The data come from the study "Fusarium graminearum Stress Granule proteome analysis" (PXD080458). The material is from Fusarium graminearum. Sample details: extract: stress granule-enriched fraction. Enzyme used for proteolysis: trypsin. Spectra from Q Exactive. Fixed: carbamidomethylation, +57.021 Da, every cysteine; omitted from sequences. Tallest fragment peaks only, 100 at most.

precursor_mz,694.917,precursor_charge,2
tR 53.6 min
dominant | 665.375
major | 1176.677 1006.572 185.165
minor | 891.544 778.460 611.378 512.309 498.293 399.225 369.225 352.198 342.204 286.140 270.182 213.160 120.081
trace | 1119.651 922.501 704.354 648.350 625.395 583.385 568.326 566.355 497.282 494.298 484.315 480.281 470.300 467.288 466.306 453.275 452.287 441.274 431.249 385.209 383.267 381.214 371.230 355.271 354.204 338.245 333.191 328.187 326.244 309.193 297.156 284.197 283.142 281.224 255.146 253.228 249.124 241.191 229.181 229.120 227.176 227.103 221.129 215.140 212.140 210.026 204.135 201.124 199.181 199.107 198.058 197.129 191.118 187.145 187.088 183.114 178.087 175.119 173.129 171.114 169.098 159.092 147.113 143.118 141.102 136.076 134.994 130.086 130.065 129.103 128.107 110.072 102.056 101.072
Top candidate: VIGIDLIPAQPPR
Confidence: 99%
Modifications: none
Chemical formula: C64H109N17O17
Intensity explained: 79%
Cleavages seen: 10 of 12
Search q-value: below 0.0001
From protein: rRNA methyltransferase 2, mitochondrial (FUG_LOCUS179157, A0A4U9EKN1)
Protein's organism: Gibberella zeae
Measured neutral mass: 1387.819 Da
Stretches of unproven order: V1-I2
What each peak is:
175.119	y1
369.225	y3
497.282	y4
568.326	y5
665.375	y6
333.191	y6 2+
778.460	y7
891.544	y8
1006.572	y9
1119.651	y10
1176.677	y11
213.160	b2
270.182	b3
383.267	b4
498.293	b5
611.378	b6
255.146	y2-NH3
352.198	y3-NH3
648.350	y6-NH3
480.281	b5-H2O
185.165	a2
355.271	a4
470.300	a5
583.385	a6
141.102	internal PA-CO
143.118	internal IG-CO
169.098	internal PA
171.114	internal IG
199.181	internal LI-CO
201.124	internal ID-CO
227.176	internal LI
229.120	internal ID
284.197	internal IGI
286.140	internal GID
297.156	internal PAQ
342.204	internal IDL
399.225	internal IGID
101.072	Q immonium